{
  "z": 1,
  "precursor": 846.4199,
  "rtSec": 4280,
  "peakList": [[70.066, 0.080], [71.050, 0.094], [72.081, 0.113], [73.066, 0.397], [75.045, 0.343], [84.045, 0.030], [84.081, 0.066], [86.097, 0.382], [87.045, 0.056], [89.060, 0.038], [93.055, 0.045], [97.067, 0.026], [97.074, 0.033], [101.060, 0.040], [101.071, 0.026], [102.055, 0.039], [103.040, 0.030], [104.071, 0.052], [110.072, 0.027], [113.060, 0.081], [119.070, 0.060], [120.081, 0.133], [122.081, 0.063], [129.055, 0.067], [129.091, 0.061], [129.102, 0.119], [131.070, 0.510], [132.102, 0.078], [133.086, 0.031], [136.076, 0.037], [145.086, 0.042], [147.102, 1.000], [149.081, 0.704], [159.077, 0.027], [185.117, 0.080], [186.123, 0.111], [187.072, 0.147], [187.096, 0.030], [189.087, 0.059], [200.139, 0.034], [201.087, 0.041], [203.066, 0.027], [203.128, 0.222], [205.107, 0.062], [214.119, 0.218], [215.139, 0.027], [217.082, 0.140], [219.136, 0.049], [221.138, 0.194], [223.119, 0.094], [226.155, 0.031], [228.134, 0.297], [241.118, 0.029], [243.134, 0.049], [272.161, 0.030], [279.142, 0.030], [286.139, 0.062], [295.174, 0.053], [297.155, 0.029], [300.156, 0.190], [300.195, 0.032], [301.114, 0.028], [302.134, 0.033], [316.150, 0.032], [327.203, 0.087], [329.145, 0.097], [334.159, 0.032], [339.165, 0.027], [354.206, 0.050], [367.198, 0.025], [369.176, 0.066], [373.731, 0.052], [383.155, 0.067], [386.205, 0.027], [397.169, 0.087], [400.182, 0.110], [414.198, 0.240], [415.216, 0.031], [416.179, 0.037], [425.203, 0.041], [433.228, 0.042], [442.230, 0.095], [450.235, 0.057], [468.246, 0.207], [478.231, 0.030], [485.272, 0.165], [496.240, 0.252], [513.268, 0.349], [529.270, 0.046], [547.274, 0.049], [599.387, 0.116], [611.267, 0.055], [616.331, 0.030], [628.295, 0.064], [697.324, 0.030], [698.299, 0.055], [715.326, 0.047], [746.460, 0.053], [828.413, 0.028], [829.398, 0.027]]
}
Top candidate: GELNVDSL (confidence 99%)
PTMs: none; Chemical formula: C35H59N9O15; Calculated mass: 845.4131 Da; Error: -0.5 ppm; Matched intensity: 29%; Backbone bonds with an ion: 6 of 7; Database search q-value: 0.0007; Source protein: Serine/threonine-protein phosphatase PP1-beta catalytic subunit (PPP1CB, P62140); Species: Homo sapiens; Observed mass: 845.413 Da; Stretches of unproven order: G1-E2
Matched peaks: 72.081 V immonium, 84.045 E-H2O immonium, 86.097 L/I immonium, 102.055 E immonium, 132.102 y1, 159.077 a2, 187.072 b2, 219.136 y2, 272.161 a3, 300.156 b3, 302.134 int(VDS), 316.150 y3-H2O, 327.203 int(LNV), 329.145 int(NVD), 334.159 y3, 386.205 a4, 397.169 b4-NH3, 414.198 b4, 415.216 y4-H2O, 416.179 int(NVDS), 433.228 y4, 442.230 int(LNVD), 485.272 a5, 496.240 b5-NH3, 513.268 b5, 547.274 y5, 611.267 b6-NH3, 628.295 b6, 698.299 b7-NH3, 715.326 b7, 828.413 precursor-H2O, 829.398 precursor-NH3

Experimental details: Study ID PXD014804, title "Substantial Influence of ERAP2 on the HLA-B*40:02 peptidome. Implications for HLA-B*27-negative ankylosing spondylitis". The sample is from Homo sapiens. Experimental condition: strain: HMy2.C1R transfected with HLA-B*40:02; material: B lymphoblastoid cells; extract: HLA class I-bound peptides (W6/32 immunoaffinity, acid elution). Digestion enzyme: none used. MS2 spectra: HCD, acquired on Q Exactive.